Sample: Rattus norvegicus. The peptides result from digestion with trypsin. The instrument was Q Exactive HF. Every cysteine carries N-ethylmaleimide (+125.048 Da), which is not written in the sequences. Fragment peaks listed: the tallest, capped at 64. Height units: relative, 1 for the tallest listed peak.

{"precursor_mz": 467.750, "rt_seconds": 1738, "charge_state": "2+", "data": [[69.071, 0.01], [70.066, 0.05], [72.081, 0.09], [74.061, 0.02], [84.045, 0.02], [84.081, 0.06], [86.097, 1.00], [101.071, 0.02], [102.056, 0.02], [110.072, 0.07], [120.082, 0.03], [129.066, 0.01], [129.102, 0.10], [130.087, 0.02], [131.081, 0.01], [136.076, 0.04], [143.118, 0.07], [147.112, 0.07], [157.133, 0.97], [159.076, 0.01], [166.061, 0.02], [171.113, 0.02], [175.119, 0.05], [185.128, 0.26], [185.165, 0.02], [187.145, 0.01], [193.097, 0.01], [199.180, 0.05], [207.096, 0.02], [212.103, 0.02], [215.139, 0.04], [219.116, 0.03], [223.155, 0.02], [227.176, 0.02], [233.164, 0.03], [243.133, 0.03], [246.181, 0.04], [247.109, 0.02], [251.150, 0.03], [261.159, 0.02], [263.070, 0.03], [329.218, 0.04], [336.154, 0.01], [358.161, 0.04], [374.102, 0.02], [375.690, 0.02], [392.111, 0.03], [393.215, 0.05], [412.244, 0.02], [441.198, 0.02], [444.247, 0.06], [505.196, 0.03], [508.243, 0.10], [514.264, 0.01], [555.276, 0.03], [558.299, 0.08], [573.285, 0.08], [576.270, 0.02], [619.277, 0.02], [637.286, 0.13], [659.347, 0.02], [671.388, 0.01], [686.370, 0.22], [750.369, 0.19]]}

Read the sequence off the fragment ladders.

With m/z 467.750 and charge 2+, the precursor has a neutral mass of 933.485 Da.

y fragments, read from the C-terminus, starting with one water and one proton (19.018):
y1 147.112: +128.094 = K
y2 246.181: +99.069 = V
y3 393.215: +147.034 = M(+15.99)
y4 508.243: +115.028 = D
y5 637.286: +129.043 = E
y6 750.369: +113.083 = L/I
Gap between the last y ion and the whole peptide (MH+): 184.12 = possibly A + L/I (order not shown)

Sequence with mass gaps: <184.12>LEDM(ox)VK. I and L are not distinguished.

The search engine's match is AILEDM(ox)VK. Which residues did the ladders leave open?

The gap of 184.12 is AI, calculated 184.121.
Peptide mass: 933.484 Da (calculated).

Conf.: secure, 99%
Peak annotations: 147.112 is y1; 246.181 is y2; 393.215 is y3; 508.243 is y4; 637.286 is y5; 750.369 is y6; 375.690 is y6++; 185.128 is b2; 129.102 is y1-H2O; 130.087 is y1-NH3; 329.218 is y3-CH4SO; 444.247 is y4-CH4SO; 573.285 is y5-CH4SO; 619.277 is y5-H2O; 686.370 is y6-CH4SO; 157.133 is a2; 199.180 is IL-CO internal; 215.139 is LE-CO internal; 219.116 is M(ox)V-CO internal; 227.176 is IL internal; 243.133 is LE internal; 247.109 is M(ox)V internal; 263.070 is DM(ox) internal; 358.161 is LED internal; 374.102 is EDM(ox)-H2O internal; 392.111 is EDM(ox) internal; 505.196 is LEDM(ox) internal; 72.081 is imm V; 84.045 is imm E-H2O; 84.081 is imm K-NH3; 86.097 is imm L/I; 102.056 is imm E